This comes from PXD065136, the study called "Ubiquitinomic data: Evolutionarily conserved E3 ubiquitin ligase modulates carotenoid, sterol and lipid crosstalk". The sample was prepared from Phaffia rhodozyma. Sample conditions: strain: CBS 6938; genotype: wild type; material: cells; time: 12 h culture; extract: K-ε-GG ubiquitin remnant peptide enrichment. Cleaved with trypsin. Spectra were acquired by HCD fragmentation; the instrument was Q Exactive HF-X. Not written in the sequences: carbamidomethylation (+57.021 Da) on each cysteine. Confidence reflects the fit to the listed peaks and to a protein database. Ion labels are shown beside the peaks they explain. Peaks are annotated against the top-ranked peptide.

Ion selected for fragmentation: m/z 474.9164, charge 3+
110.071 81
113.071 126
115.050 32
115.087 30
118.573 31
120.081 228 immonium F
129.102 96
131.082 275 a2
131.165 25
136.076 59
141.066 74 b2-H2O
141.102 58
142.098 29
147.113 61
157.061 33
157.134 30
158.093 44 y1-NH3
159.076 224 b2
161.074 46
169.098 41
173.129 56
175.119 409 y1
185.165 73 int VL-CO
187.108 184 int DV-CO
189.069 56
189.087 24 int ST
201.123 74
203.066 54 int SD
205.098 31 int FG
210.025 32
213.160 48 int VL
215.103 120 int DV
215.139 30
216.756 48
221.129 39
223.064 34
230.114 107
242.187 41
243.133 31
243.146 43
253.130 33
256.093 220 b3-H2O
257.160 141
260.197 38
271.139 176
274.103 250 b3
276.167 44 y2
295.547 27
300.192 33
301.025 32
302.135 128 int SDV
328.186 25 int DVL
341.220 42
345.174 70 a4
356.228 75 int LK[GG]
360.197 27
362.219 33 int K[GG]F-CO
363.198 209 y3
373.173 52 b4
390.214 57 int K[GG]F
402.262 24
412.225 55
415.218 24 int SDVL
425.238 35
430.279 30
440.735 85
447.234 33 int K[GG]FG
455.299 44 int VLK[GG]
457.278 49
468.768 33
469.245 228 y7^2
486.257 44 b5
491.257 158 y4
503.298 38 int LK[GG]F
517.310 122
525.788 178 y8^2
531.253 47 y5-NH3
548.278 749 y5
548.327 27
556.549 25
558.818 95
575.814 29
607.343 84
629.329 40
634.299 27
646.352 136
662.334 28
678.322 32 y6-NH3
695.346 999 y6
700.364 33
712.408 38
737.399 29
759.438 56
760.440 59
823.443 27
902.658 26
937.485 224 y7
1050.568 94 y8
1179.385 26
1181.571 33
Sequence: ASDVLK[GG]FGQSTR, high, 99%
Formula: C60H99N19O21 | Matched intensity: 65% | Backbone bonds with an ion: 10 of 11 | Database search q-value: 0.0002 | Order not shown by the fragments: A1-S2